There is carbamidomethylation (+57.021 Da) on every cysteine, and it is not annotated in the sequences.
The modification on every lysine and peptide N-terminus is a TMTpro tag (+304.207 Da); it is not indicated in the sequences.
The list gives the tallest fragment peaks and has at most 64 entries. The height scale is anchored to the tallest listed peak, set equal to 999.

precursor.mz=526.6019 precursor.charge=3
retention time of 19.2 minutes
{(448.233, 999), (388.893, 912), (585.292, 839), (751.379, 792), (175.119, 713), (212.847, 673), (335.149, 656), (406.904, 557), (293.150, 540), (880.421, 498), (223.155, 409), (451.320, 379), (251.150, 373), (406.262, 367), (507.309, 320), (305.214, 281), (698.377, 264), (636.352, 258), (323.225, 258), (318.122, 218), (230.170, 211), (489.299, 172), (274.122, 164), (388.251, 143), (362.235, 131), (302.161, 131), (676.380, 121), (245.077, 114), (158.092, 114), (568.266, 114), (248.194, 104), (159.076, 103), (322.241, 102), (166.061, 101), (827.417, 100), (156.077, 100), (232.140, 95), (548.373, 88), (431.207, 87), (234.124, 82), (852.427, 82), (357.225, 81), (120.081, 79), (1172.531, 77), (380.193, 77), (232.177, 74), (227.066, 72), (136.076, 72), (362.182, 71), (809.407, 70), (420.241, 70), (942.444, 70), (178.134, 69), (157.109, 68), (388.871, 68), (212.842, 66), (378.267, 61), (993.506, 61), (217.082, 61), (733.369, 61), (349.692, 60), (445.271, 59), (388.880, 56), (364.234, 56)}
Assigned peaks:
y1: 175.119
y2: 335.149
y3: 448.233
y4: 585.292
y4++: 293.150
y5: 698.377
y5++: 349.692
y6: 827.417
y7: 942.444
y9: 1172.531
b1: 406.262
b2: 507.309
b3: 636.352
b4: 751.379
b5: 880.421
b6: 993.506
y1-H2O: 157.109
y1-NH3: 158.092
y2-NH3: 318.122
y3-NH3: 431.207
y4-NH3: 568.266
y6-H2O: 809.407
b2-H2O: 489.299
b4-H2O: 733.369
a1: 378.267
a5: 852.427
int ED-CO: 217.082
int IH-CO: 223.155
int ED-H2O: 227.066
int ED: 245.077
int IH: 251.150
int IC: 274.122
int EIH-H2O: 362.182
int IHI: 364.234
int EIH: 380.193
cleaved tag: 305.214
Sequence: TTEDEIHICR
Assignment confidence: 99%
Elemental formula: C59[13C]7H109N17[15N]2O23S; Calculated monoisotopic mass: 1576.7840 Da; Precursor mass error: -0.1 ppm; Protein match: Low-density lipoprotein receptor (Ldlr, P35952); Residues: 850-859; Measured neutral mass: 1576.784 Da

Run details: Source species: Rattus norvegicus. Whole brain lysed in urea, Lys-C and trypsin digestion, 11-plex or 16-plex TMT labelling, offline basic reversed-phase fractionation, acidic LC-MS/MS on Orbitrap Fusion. Sample details: material: whole brain. Peptides were produced with trypsin as the protease. These are HCD spectra acquired on Orbitrap Fusion.